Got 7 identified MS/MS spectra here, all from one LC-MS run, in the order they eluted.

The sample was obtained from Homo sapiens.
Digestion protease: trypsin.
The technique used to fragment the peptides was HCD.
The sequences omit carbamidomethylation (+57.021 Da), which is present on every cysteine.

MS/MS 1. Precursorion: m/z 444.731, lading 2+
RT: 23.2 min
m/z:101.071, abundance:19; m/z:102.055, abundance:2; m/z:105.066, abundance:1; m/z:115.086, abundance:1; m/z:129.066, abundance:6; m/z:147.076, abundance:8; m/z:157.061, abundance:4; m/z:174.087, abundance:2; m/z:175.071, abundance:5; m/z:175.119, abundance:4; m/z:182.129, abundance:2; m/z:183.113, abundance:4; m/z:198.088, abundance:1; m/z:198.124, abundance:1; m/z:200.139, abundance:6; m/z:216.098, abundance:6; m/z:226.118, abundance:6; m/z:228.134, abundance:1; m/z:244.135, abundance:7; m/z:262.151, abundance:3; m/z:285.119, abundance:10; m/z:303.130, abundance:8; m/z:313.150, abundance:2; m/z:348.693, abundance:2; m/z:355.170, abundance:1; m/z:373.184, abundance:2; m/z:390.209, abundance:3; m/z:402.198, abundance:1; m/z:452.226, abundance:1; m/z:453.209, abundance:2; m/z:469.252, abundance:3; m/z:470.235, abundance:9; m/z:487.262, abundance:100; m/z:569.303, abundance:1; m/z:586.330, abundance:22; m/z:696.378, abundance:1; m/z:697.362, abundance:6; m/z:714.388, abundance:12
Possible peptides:
1. SSQVPQSR (99%)
Neutral mass: 887.447 Da
Fragment ions: 175.12 -> y1 | 262.15 -> y2 | 390.21 -> y3 | 487.26 -> y4 | 244.14 -> y4++ | 586.33 -> y5 | 714.39 -> y6 | 175.07 -> b2 | 303.13 -> b3 | 402.20 -> b4 | 373.18 -> y3-NH3 | 469.25 -> y4-H2O | 470.24 -> y4-NH3 | 569.30 -> y5-NH3 | 696.38 -> y6-H2O | 697.36 -> y6-NH3 | 348.69 -> y6-H2O++ | 157.06 -> b2-H2O | 285.12 -> b3-H2O | 147.08 -> a2 | 198.09 -> SQ-H2O internal | 198.12 -> PQ-CO internal | 200.14 -> QV-CO internal | 216.10 -> SQ internal | 226.12 -> PQ internal | 228.13 -> QV internal | 313.15 -> PQS internal | 101.07 -> imm Q

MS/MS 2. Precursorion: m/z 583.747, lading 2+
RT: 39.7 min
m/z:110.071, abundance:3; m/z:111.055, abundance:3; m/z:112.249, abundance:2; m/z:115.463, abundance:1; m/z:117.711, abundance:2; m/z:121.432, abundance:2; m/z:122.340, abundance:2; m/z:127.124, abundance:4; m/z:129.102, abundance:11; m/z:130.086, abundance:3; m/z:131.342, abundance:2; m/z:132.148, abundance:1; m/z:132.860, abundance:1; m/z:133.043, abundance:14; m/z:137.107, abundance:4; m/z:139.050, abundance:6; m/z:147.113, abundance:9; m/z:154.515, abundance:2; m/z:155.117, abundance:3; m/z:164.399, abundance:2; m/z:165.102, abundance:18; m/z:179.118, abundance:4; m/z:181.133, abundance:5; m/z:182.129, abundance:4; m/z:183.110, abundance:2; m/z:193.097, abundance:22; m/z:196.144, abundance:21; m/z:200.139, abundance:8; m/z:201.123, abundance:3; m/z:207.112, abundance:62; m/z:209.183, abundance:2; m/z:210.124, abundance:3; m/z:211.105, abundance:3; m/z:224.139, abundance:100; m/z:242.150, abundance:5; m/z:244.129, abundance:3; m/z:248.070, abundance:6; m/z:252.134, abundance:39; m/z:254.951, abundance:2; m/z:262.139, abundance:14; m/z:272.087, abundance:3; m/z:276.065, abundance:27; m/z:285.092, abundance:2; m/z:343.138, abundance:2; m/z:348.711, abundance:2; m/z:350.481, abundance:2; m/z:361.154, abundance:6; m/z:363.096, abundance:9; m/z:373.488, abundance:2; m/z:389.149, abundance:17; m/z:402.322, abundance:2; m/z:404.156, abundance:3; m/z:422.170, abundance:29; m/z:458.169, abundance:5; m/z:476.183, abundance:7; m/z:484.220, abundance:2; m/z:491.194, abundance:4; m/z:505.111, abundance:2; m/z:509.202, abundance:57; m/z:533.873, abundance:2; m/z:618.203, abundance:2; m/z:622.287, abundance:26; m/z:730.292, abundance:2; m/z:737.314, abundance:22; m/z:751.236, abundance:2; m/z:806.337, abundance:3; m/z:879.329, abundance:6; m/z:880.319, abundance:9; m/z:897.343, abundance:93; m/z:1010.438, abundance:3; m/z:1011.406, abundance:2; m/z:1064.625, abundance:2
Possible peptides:
1. [Acetyl]-NICDISCDK (99%)
Neutral mass: 1165.479 Da
Fragment ions: 147.11 -> y1 | 262.14 -> y2 | 422.17 -> y3 | 509.20 -> y4 | 622.29 -> y5 | 737.31 -> y6 | 897.34 -> y7 | 129.10 -> y1-H2O | 130.09 -> y1-NH3 | 244.13 -> y2-H2O | 404.16 -> y3-H2O | 491.19 -> y4-H2O | 879.33 -> y7-H2O | 880.32 -> y7-NH3 | 252.13 -> b2-H2O | 242.15 -> a2 | 201.12 -> IS internal | 248.07 -> SC internal | 276.07 -> CD internal | 361.15 -> ISC internal | 363.10 -> SCD internal | 389.15 -> ICD internal | 476.18 -> CDIS internal | 133.04 -> imm C(cam)

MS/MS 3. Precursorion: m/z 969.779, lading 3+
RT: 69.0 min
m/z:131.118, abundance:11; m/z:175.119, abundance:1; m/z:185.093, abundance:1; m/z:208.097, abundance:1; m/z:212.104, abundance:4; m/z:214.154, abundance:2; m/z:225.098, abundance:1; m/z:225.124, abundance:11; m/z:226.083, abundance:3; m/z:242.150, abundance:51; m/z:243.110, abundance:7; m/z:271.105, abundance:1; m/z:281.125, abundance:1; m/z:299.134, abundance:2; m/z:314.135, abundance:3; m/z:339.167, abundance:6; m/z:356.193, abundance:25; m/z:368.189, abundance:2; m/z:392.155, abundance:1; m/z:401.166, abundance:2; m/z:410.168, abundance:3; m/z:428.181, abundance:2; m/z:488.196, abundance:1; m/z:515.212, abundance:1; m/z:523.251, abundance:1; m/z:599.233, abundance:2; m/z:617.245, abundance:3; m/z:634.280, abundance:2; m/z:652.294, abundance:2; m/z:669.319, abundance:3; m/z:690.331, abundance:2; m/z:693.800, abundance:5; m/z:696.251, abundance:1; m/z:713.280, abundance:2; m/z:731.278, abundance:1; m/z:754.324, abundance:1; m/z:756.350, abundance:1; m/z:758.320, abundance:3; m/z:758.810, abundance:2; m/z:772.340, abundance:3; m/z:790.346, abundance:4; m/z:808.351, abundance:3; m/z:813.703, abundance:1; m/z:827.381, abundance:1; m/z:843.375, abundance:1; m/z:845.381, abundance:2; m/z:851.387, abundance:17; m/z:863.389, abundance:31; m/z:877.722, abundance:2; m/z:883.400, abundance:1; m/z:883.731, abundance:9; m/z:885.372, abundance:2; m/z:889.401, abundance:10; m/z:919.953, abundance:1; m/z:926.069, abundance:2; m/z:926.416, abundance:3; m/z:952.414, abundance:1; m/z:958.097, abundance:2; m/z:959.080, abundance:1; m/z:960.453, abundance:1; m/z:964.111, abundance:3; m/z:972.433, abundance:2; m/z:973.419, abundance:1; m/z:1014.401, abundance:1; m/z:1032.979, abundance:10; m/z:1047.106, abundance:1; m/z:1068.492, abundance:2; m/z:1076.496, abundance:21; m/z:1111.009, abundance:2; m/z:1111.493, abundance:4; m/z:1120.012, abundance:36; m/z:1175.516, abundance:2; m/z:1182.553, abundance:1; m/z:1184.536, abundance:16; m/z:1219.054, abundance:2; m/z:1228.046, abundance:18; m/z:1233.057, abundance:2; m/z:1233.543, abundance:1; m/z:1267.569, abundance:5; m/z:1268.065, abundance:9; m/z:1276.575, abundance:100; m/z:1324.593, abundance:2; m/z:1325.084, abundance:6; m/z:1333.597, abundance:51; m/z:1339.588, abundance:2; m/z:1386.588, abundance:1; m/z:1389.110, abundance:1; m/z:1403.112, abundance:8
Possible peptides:
1. LQNPSESSEPIPLESREEYMNGMNR (99%)
Neutral mass: 2906.315 Da
Fragment ions: 175.12 -> y1 | 885.37 -> y7 | 1386.59 -> y11 | 693.80 -> y11++ | 758.32 -> y12++ | 863.39 -> y14++ | 1032.98 -> y17++ | 1076.50 -> y18++ | 1120.01 -> y19++ | 1184.54 -> y20++ | 1228.05 -> y21++ | 1276.58 -> y22++ | 851.39 -> y22+++ | 1333.60 -> y23++ | 889.40 -> y23+++ | 242.15 -> b2 | 356.19 -> b3 | 669.32 -> b6 | 756.35 -> b7 | 972.43 -> b9 | 1111.01 -> y19-H2O++ | 1111.49 -> y19-NH3++ | 1219.05 -> y21-H2O++ | 1267.57 -> y22-H2O++ | 1268.07 -> y22-NH3++ | 1324.59 -> y23-H2O++ | 1325.08 -> y23-NH3++ | 1389.11 -> y24-NH3++ | 225.12 -> b2-NH3 | 339.17 -> b3-NH3 | 523.25 -> b5-NH3 | 652.29 -> b6-NH3 | 214.15 -> a2 | 964.11 -> precursor-NH3+++ | 185.09 -> PS internal | 212.10 -> NP internal | 243.11 -> QN internal | 281.13 -> NPS-H2O internal | 299.13 -> NPS internal | 314.14 -> PSE internal | 401.17 -> PSES internal | 428.18 -> NPSE internal | 488.20 -> PSESS internal | 617.25 -> PSESSE internal

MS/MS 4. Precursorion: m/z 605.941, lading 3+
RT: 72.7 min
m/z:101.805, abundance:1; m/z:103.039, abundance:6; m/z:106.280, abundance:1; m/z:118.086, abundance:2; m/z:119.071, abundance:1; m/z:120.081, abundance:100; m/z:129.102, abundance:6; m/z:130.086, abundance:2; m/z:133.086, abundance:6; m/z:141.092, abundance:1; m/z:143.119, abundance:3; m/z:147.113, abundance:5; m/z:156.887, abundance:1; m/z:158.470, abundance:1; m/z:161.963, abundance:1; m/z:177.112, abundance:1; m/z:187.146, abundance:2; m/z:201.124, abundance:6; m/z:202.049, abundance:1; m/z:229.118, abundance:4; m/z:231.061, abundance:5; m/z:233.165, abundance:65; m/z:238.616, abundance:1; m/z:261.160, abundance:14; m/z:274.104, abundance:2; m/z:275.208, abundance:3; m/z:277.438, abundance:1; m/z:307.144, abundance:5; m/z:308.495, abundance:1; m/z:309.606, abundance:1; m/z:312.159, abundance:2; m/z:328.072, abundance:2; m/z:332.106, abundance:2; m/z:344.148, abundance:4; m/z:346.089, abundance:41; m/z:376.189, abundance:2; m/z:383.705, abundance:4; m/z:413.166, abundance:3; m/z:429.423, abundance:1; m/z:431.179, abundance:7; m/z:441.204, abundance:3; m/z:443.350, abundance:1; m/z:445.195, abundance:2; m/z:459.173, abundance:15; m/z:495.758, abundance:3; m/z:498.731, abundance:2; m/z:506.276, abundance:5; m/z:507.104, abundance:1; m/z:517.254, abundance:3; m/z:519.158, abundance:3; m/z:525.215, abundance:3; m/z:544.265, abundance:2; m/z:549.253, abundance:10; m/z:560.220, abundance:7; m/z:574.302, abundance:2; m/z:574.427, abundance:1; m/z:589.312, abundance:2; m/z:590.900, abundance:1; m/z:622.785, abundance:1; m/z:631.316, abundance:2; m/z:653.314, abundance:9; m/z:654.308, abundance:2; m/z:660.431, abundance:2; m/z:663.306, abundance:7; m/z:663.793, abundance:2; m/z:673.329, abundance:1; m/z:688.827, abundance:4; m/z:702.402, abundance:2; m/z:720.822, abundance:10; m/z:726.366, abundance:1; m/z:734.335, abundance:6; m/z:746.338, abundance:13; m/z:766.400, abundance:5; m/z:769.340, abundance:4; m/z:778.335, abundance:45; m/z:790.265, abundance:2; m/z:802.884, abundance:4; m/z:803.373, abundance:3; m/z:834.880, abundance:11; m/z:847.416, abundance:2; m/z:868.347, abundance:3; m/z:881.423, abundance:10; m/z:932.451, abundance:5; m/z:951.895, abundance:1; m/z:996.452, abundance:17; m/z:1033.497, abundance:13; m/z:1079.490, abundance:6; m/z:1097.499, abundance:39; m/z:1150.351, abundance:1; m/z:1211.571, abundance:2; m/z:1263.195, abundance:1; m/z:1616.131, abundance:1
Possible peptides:
1. FLDDDITDDIM[Oxidation]CAKK (99%)
Neutral mass: 1814.801 Da
Fragment ions: 147.11 -> y1 | 275.21 -> y2 | 506.28 -> y4 | 653.31 -> y5 | 766.40 -> y6 | 383.71 -> y6++ | 881.42 -> y7 | 996.45 -> y8 | 498.73 -> y8++ | 1097.50 -> y9 | 549.25 -> y9++ | 663.31 -> y11++ | 720.82 -> y12++ | 778.34 -> y13++ | 834.88 -> y14++ | 261.16 -> b2 | 376.19 -> b3 | 129.10 -> y1-H2O | 130.09 -> y1-NH3 | 589.31 -> y5-CH4SO | 702.40 -> y6-CH4SO | 932.45 -> y8-CH4SO | 1033.50 -> y9-CH4SO | 1079.49 -> y9-H2O | 517.25 -> y9-CH4SO++ | 654.31 -> y11-H2O++ | 688.83 -> y12-CH4SO++ | 746.34 -> y13-CH4SO++ | 802.88 -> y14-CH4SO++ | 233.17 -> a2 | 201.12 -> LD-CO internal | 229.12 -> LD internal | 231.06 -> DD internal | 344.15 -> LDD internal | 346.09 -> DDD internal | 445.20 -> DDIT internal | 459.17 -> LDDD internal | 120.08 -> imm F

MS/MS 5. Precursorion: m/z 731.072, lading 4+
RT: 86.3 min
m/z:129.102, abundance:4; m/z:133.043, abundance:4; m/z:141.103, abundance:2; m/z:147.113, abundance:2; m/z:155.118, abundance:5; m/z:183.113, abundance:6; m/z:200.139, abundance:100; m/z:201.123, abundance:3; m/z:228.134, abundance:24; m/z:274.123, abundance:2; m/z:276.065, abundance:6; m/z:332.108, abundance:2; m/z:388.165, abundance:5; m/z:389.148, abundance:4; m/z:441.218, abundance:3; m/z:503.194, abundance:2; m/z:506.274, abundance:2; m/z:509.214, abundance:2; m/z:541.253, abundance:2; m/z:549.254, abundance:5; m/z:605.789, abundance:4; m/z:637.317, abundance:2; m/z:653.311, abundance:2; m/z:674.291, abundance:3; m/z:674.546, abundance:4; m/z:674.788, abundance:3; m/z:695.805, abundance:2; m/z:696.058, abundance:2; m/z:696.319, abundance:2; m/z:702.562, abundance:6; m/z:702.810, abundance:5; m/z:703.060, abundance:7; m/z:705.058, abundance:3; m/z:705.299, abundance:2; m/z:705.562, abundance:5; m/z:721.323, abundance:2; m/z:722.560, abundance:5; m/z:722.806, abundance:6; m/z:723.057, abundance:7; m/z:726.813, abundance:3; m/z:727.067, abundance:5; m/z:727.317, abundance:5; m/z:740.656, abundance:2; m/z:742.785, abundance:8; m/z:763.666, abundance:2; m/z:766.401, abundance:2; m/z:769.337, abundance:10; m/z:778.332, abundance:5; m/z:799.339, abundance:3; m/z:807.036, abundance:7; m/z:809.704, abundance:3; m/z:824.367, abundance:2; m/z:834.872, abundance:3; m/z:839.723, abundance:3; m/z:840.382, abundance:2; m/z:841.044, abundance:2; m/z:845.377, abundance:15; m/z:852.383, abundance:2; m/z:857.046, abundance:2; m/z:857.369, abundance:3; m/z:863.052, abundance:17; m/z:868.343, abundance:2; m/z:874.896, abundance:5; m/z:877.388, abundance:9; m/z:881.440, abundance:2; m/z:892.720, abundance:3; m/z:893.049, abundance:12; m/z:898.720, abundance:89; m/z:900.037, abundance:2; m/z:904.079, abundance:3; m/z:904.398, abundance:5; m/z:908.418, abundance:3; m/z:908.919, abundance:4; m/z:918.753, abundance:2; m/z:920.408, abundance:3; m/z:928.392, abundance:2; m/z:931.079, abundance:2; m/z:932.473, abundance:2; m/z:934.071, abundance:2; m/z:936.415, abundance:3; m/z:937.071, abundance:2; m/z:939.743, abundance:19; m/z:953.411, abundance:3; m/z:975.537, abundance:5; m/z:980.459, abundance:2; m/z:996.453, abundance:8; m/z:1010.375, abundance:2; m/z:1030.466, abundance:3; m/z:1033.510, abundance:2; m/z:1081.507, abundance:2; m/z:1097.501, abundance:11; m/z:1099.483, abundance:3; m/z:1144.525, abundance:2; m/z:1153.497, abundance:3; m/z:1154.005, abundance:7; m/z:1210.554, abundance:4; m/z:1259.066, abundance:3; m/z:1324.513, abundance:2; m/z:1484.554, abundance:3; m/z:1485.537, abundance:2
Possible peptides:
1. NICDISCDKFLDDDITDDIM[Oxidation]CAKK (99%)
Neutral mass: 2920.259 Da
Fragment ions: 147.11 -> y1 | 506.27 -> y4 | 653.31 -> y5 | 766.40 -> y6 | 441.22 -> y7++ | 996.45 -> y8 | 1097.50 -> y9 | 549.25 -> y9++ | 605.79 -> y10++ | 778.33 -> y13++ | 834.87 -> y14++ | 908.42 -> y15++ | 1153.50 -> y19++ | 769.34 -> y19+++ | 807.04 -> y20+++ | 845.38 -> y21+++ | 898.72 -> y22+++ | 674.29 -> y22++++ | 936.42 -> y23+++ | 702.56 -> y23++++ | 228.13 -> b2 | 388.17 -> b3 | 503.19 -> b4 | 129.10 -> y1-H2O | 1259.07 -> y21-NH3++ | 200.14 -> a2 | 726.81 -> precursor-NH3++++ | 183.11 -> IS-H2O internal | 201.12 -> IS internal | 274.12 -> IC internal | 276.07 -> CD internal | 332.11 -> TDD internal | 389.15 -> ICD internal | 133.04 -> imm C(cam) | 674.55 -> y22++++ isotope | 702.81 -> y23++++ isotope | 703.06 -> y23++++ 2nd isotope | 727.07 -> precursor-NH3++++ isotope | 727.32 -> precursor-NH3++++ 2nd isotope | 908.92 -> y15++ isotope | 1154.01 -> y19++ isotope

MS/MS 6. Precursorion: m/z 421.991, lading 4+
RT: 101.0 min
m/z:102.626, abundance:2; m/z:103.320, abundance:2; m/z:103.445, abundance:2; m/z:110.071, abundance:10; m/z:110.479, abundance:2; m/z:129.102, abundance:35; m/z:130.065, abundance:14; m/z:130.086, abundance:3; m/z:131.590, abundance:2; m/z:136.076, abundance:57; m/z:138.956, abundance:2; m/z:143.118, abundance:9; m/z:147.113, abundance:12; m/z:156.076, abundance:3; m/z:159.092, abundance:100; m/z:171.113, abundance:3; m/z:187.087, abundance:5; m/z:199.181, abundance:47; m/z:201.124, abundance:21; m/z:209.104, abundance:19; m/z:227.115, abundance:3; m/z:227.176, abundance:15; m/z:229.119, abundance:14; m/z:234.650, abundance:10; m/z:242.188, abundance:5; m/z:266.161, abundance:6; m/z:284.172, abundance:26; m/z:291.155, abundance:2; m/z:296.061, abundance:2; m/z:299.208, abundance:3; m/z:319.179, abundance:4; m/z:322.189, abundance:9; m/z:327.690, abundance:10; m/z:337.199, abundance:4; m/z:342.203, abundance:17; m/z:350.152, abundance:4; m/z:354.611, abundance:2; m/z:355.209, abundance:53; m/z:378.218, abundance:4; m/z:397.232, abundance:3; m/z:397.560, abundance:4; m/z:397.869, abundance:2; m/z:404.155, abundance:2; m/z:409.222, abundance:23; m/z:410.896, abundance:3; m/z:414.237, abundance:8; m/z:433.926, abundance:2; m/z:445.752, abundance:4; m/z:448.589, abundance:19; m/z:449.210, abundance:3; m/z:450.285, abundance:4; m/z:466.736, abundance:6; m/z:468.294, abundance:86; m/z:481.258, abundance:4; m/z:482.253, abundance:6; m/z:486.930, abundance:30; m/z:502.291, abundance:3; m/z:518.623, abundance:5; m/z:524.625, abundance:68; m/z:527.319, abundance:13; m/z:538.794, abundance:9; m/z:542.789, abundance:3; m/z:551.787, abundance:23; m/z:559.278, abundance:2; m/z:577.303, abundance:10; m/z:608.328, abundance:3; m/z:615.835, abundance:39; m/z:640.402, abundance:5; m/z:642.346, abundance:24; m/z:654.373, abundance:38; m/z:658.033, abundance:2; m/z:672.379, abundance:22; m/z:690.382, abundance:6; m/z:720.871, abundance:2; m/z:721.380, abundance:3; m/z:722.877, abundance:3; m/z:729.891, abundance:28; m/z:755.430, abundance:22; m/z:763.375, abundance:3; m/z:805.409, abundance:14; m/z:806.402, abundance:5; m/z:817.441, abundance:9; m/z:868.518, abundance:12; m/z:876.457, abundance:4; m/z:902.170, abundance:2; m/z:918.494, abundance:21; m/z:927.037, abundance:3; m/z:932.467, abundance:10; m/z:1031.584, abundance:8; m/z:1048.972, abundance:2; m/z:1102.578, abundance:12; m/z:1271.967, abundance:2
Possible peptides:
1. ILDIKGIDYWLAHK (99%)
Neutral mass: 1683.935 Da
Fragment ions: 147.11 -> y1 | 284.17 -> y2 | 355.21 -> y3 | 468.29 -> y4 | 234.65 -> y4++ | 654.37 -> y5 | 327.69 -> y5++ | 817.44 -> y6 | 409.22 -> y6++ | 932.47 -> y7 | 466.74 -> y7++ | 1102.58 -> y9 | 551.79 -> y9++ | 615.84 -> y10++ | 410.90 -> y10+++ | 672.38 -> y11++ | 448.59 -> y11+++ | 729.89 -> y12++ | 486.93 -> y12+++ | 524.63 -> y13+++ | 227.18 -> b2 | 342.20 -> b3 | 640.40 -> b6 | 868.52 -> b8 | 1031.58 -> b9 | 129.10 -> y1-H2O | 130.09 -> y1-NH3 | 266.16 -> y2-H2O | 337.20 -> y3-H2O | 450.29 -> y4-H2O | 319.18 -> y5-NH3++ | 542.79 -> y9-H2O++ | 721.38 -> y12-NH3++ | 199.18 -> a2 | 143.12 -> GI-CO internal | 171.11 -> GI internal | 201.12 -> LD-CO internal | 209.10 -> AH internal | 229.12 -> LD internal | 242.19 -> IK internal | 299.21 -> IKG internal | 322.19 -> LAH internal | 350.15 -> YW internal | 414.24 -> DIKG internal | 110.07 -> imm H | 136.08 -> imm Y | 159.09 -> imm W

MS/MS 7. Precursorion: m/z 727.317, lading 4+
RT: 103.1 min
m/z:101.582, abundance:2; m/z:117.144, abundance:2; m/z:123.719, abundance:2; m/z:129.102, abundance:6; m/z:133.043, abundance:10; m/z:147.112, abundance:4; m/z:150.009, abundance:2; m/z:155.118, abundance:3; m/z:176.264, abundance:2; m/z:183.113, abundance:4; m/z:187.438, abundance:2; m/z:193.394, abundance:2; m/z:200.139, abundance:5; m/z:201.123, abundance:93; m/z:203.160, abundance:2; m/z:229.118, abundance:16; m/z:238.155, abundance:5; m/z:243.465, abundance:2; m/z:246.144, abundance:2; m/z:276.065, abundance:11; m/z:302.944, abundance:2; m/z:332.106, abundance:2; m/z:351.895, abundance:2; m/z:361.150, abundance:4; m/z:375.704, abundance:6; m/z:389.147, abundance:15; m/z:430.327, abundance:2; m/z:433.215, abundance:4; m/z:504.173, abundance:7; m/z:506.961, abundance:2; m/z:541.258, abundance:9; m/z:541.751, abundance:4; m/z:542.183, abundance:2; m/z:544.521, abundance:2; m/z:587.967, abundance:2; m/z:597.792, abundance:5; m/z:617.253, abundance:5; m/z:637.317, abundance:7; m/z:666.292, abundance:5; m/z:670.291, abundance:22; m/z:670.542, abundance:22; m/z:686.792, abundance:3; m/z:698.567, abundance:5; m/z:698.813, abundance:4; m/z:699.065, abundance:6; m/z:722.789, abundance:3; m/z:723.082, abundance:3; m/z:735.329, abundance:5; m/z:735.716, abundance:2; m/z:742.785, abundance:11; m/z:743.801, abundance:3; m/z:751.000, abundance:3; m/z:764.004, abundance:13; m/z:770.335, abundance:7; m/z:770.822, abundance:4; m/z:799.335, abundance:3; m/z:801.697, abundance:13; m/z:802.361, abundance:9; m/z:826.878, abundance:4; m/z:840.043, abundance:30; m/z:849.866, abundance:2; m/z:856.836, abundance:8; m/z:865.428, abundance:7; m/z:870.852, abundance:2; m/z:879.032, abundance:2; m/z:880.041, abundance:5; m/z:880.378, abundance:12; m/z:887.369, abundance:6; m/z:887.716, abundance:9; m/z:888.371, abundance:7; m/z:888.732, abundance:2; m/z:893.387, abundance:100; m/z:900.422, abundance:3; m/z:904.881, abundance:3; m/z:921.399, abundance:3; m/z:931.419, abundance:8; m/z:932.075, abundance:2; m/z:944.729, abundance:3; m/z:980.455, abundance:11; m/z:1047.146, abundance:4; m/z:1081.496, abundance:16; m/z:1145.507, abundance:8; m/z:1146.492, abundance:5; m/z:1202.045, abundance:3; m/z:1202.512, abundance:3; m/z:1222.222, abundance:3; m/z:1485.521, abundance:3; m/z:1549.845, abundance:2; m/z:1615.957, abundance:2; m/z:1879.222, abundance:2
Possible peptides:
1. N[Deamidated]ICDISCDKFLDDDITDDIMCAKK (99%)
Neutral mass: 2905.239 Da
Fragment ions: 147.11 -> y1 | 637.32 -> y5 | 375.70 -> y6++ | 865.43 -> y7 | 433.22 -> y7++ | 980.46 -> y8 | 1081.50 -> y9 | 541.26 -> y9++ | 597.79 -> y10++ | 770.34 -> y13++ | 826.88 -> y14++ | 900.42 -> y15++ | 1145.51 -> y19++ | 764.00 -> y19+++ | 1202.05 -> y20++ | 801.70 -> y20+++ | 840.04 -> y21+++ | 893.39 -> y22+++ | 670.29 -> y22++++ | 698.57 -> y23++++ | 229.12 -> b2 | 389.15 -> b3 | 504.17 -> b4 | 617.25 -> b5 | 799.34 -> b13++ | 856.84 -> b14++ | 129.10 -> y1-H2O | 904.88 -> b15-NH3++ | 201.12 -> a2 | 361.15 -> a3 | 200.14 -> AK internal | 276.07 -> CD internal | 332.11 -> TDD internal | 133.04 -> imm C(cam) | 670.54 -> y22++++ isotope | 698.81 -> y23++++ isotope | 699.07 -> y23++++ 2nd isotope